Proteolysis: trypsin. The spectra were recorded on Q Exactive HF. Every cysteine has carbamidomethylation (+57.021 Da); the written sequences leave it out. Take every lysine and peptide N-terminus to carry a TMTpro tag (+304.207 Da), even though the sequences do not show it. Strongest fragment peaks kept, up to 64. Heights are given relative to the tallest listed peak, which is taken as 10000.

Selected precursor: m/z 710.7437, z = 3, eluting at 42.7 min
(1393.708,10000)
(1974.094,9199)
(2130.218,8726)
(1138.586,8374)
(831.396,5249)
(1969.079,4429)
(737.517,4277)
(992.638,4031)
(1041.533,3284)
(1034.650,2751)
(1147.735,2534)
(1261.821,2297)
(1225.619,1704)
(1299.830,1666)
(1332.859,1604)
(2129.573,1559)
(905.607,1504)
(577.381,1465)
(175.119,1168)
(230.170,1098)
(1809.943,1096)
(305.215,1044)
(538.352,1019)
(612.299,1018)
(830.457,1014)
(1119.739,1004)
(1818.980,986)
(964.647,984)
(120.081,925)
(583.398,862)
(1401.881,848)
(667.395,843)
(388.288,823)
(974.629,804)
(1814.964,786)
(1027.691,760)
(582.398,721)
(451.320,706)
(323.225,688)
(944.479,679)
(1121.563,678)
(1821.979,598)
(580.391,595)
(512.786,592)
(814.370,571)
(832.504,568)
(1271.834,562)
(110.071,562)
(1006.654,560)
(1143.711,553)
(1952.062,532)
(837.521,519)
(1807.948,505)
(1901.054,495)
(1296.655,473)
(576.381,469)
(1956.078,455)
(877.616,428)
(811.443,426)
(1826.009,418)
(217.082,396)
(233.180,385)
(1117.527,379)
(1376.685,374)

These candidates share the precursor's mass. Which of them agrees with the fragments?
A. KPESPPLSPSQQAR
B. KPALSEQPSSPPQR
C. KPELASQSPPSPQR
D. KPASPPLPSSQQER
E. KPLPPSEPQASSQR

Option D, KPASPPLPSSQQER. For the b and y ions, the match counts are 5 for A, 7 for B, 6 for C, 12 for D and 5 for E.

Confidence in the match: firm
Marked peaks:
* 175.119 = y1
* 831.396 = y7
* 944.479 = y8
* 1041.533 = y9
* 1138.586 = y10
* 1225.619 = y11
* 1296.655 = y12
* 1393.708 = y13
* 737.517 = b1
* 905.607 = b3
* 992.638 = b4
* 1299.830 = b7
* 814.370 = y7-NH3
* 1121.563 = y10-NH3
* 1376.685 = y13-NH3
* 974.629 = b4-H2O
* 877.616 = a3
* 964.647 = a4
* 1271.834 = a7
* 2130.218 = precursor
* 305.215 = tag ion